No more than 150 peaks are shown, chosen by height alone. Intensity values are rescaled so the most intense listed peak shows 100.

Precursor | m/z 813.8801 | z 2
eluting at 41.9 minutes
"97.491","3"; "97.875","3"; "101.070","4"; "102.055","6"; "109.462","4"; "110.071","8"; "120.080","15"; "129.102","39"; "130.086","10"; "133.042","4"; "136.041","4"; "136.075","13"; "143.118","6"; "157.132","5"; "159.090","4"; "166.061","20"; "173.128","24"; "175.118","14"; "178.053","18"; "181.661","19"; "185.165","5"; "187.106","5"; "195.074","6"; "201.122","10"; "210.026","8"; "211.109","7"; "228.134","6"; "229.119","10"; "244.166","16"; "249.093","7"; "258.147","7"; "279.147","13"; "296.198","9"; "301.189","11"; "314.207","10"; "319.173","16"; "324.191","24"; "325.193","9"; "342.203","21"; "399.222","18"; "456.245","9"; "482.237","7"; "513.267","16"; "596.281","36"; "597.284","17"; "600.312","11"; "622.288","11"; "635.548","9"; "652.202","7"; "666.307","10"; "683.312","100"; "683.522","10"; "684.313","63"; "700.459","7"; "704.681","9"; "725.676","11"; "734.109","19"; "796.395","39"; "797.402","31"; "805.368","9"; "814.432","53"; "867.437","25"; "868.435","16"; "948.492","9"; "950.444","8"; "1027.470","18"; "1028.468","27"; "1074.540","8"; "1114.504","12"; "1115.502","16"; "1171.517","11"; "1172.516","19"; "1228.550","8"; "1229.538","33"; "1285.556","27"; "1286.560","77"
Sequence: (fo)-ISIGGGSC(cam)AISGGYGSR
Certainty: favoured, 80%
Lower-ranked matches: IS(fo)IGGGSC(cam)AISGGYGSR [outside chance, 5%]
The fragments leave the site open.
Peak annotations, assuming the first:
y7+	683.312
y7+ 13C	684.313
y8+	796.395
y6+	596.281
y8+ 13C	797.402
y14+	1285.556
y9+	867.437
b3-H2O+	324.191
b3+	342.203
b4+	399.222
y10+	1027.470
y6+ 13C	597.284
y3+	319.173
b6+	513.267
y9+ 13C	868.435
y1+	175.118
imm(Y)	136.075
y11+	1114.504
y12+	1171.517
a3+	314.207
b2+	229.119
a2+	201.122
precursor-NH3++	805.368
b3-H2O+ 13C	325.193
b5+	456.245
y13+	1228.550
y4+	482.237
int(SIG)	258.147
b2-H2O+	211.109
int(IGG)	228.134
imm(C(cam))	133.042

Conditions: Biological source: Mus musculus. Sample details: material: keratinocytes; genotype: Cre-inducible TurboID-MAP3K1 transgenic. Enzymatic digestion was performed using trypsin. MS/MS on Orbitrap Eclipse, fragmentation by HCD.